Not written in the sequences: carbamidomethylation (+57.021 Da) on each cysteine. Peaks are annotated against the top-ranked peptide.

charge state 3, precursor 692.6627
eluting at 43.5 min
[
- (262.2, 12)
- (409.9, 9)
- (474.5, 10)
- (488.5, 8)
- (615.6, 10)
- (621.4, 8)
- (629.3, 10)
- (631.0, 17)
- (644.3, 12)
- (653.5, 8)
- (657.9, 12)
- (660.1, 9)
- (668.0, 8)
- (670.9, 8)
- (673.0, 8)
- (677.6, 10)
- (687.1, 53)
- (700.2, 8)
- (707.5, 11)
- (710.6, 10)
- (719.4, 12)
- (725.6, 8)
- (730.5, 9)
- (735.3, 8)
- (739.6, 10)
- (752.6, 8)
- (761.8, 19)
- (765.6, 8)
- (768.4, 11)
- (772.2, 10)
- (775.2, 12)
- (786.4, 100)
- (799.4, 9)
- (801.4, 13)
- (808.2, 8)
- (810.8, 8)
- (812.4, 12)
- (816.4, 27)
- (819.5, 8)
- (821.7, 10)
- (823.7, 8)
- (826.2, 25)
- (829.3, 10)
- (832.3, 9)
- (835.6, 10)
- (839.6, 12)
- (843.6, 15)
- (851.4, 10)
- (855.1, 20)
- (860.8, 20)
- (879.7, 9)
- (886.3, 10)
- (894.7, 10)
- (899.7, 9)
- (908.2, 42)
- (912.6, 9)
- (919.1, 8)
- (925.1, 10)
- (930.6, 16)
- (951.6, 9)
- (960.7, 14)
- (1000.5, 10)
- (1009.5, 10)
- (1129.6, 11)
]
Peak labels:
- 687.1: prec-H2O+++
- 908.2: b16++
- 816.4: b7+
- 860.8: y15++
- 631.0: y11++
- 843.6: b15++
- 960.7: y17++
- 262.2: y2+
- 644.3: y5+
- 1129.6: b10+
- 925.1: y16++
- 474.5: y8++
- 1000.5: b9+
- 951.6: b17++ or y17-H2O++
- 799.4: b7-NH3+
- 409.9: y7++
- 765.6: b14++
Best match: RAEASWDIAEESSPRESR
Confidence: 0.99
Next best: n/a
Molecular formula: C85H134N28O33
Share of listed intensity explained: 33%
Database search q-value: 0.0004
Source protein: Capping protein, Arp2/3 and myosin-I linker protein 3 isoform X1 (CARMIL3, A0ABM5EJ41)
Residues: 1232-1249
Measured neutral mass: 2074.966 Da

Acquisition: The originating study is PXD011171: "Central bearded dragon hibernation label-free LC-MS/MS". The sample was prepared from Pogona vitticeps. Protein cleavage by trypsin. The instrument used was Orbitrap Fusion Lumos. Fragment masses are of low resolution, good to about 0.5 m/z.